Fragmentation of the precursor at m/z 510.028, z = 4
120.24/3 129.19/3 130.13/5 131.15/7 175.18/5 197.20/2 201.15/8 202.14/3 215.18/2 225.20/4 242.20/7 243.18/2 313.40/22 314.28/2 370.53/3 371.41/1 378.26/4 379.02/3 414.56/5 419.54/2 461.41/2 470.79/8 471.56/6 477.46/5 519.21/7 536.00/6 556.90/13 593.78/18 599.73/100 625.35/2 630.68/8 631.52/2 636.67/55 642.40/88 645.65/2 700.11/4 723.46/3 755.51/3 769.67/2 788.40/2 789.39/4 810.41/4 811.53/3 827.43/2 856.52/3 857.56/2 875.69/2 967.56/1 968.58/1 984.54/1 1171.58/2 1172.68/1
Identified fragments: {"y1 +R": 175.18, "y4 +FFR": 625.35, "y4(2+)": 313.40, "y6 +SD": 827.43, "y7(2+) +I": 470.79, "y10(2+) +TLE": 642.40, "y11(2+) +D": 700.11, "y13(3+) +IR": 556.90, "y14(3+) +Q": 599.73, "b2 +LQ": 242.20, "y5-NH3": 723.46, "y6-NH3": 810.41, "b2-NH3": 225.20, "y14-NH3(3+) or y14-H2O(3+)": 593.78, "imm. F": 120.24}
Hits:
#1 LQQIRDTLEISDFFRR: 0.99
Mods: none
Monoisotopic mass: 2036.0803 Da
Intensity explained: 62%
Backbone bonds with an ion: 8 of 15
Protein: Inositol-trisphosphate 3-kinase A (Itpka, Q8R071)
Protein's organism: Mus musculus
Stretches of unproven order: L1-Q2, I4-R5, T7-E9, S11-D12, F13-R15

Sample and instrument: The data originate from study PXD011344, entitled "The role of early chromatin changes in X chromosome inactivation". The sample was obtained from Mus musculus. Sample conditions: strain: TX1072 female embryonic stem cell line or derived clone; material: embryonic stem cell nuclear extract; extract: anti-FLAG immunoprecipitation, on-bead digest. Cleavage enzyme: trypsin. Tandem mass spectra were obtained on Orbitrap Fusion by means of HCD fragmentation. Fragment masses are of low resolution, good to about 0.5 m/z.